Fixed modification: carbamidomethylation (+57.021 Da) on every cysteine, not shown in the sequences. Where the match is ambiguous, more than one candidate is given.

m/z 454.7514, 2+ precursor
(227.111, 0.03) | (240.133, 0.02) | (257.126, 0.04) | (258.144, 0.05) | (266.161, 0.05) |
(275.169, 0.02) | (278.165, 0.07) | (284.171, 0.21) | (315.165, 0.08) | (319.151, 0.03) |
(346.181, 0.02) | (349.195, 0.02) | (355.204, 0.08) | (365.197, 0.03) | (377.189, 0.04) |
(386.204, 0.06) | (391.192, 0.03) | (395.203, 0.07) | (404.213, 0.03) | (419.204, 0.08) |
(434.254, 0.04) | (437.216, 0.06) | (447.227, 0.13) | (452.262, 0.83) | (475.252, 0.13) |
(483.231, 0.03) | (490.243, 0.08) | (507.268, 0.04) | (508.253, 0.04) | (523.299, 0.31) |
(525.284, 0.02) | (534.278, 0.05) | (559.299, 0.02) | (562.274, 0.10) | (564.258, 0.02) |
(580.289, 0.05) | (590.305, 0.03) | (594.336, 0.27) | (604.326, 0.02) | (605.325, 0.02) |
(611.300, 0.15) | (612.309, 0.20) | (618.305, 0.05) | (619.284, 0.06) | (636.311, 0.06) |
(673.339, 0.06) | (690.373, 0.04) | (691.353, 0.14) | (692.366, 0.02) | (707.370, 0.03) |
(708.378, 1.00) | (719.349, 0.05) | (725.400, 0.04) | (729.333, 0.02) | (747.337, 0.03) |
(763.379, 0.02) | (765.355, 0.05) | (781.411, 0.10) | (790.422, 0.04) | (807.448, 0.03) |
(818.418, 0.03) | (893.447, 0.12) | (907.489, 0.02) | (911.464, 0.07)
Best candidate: TVNAAPAHK (99%)
Mods: none | Formula: C39H65N13O12 | Precursor error: +0.8 ppm | Cleavages seen: 6 of 8 | From protein: UDP-N-acetylmuramoylalanine--D-glutamate ligase (murD, B8H096) | Species: Caulobacter vibrioides | Measured neutral mass: 907.488 Da
Assigned peaks: 240.133 int(AAP); 257.126 int(NAA); 266.161 y2-H2O; 284.171 y2; 315.165 b3; 346.181 y7-NH3^2+; 386.204 b4; 434.254 y4-H2O; 452.262 y4; 523.299 y5; 594.336 y6; 691.353 y7-NH3; 708.378 y7; 790.422 y8-NH3; 807.448 y8

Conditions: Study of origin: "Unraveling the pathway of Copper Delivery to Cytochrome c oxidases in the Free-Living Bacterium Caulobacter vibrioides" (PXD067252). The sample is from Caulobacter vibrioides NA1000. Conditions of this sample: strain: NA1000; material: whole cells. Digestion protease: trypsin. The instrument in this experiment was timsTOF Pro.